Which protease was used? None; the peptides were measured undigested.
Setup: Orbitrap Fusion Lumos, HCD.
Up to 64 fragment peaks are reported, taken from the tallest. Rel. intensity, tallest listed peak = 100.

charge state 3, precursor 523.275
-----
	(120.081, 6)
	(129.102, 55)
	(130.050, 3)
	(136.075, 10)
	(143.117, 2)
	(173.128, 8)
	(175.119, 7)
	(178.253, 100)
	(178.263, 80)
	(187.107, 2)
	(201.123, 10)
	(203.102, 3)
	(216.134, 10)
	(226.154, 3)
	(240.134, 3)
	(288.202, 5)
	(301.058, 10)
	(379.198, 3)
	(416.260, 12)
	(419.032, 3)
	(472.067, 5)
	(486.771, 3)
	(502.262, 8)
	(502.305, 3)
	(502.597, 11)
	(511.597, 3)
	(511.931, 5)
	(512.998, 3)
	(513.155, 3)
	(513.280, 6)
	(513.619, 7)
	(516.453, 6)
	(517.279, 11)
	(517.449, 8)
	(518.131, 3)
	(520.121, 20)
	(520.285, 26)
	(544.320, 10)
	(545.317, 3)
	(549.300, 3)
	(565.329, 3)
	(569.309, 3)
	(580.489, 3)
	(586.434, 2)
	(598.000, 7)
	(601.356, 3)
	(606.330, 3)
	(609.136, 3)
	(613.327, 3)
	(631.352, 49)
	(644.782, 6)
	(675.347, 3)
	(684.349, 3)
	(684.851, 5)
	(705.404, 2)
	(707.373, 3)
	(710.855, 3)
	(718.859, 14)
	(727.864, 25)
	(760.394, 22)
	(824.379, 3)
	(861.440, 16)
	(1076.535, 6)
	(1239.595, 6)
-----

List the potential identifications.
ISKYSQTESQQIR - secure, 99%

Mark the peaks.
imm(Y) 136.075
a2 173.128
y1 175.119
b2 201.123
y2 288.202
int SKY 379.198
y3 416.260
y4 544.320
y5 631.352
y11-H2O(2+) 675.347
y11(2+) 684.349
b6 707.373
y12-H2O(2+) 718.859
y12(2+) 727.864
y6 760.394
y7 861.440
y9 1076.535
y10 1239.595

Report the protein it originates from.
Polyamine-transporting ATPase 13A3 (ATP13A3, Q9H7F0), residues 126 to 138.